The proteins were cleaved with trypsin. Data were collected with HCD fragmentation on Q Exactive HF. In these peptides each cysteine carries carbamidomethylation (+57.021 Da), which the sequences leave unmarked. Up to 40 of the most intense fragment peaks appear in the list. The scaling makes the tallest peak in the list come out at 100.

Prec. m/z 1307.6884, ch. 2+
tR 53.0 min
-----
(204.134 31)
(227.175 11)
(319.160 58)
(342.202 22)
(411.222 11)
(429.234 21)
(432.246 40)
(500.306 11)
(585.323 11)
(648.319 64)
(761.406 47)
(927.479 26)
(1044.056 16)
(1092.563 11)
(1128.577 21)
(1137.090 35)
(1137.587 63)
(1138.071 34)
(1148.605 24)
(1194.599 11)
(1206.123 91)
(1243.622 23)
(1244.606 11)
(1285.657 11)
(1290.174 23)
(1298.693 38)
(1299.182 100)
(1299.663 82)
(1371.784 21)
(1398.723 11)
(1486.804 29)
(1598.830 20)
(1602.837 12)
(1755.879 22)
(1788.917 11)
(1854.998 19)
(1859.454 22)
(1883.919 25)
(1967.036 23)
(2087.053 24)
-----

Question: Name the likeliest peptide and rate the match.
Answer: ILDSVGIEADDDRLNKVISELN(+0.98)GK
Confidence: 0.99

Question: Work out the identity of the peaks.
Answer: 204.134 is y2+, 227.175 is b2+, 319.160 is y3+, 342.202 is b3+, 411.222 is b4-H2O+, 429.234 is b4+, 432.246 is y4+, 585.323 is b6+, 648.319 is y6+, 761.406 is y7+, 927.479 is b17++, 1128.577 is y21-NH3++, 1137.090 is y21++, 1137.587 is y21++ iso1, 1148.605 is b21++, 1194.599 is y22++, 1206.123 is b22++, 1299.182 is prec-NH3++, 1371.784 is y12+, 1486.804 is y13+, 1967.036 is b18+, 2087.053 is y19+

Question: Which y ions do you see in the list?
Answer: y2, y3, y4, y6, y7, y12, y13, y19, y21 and y22.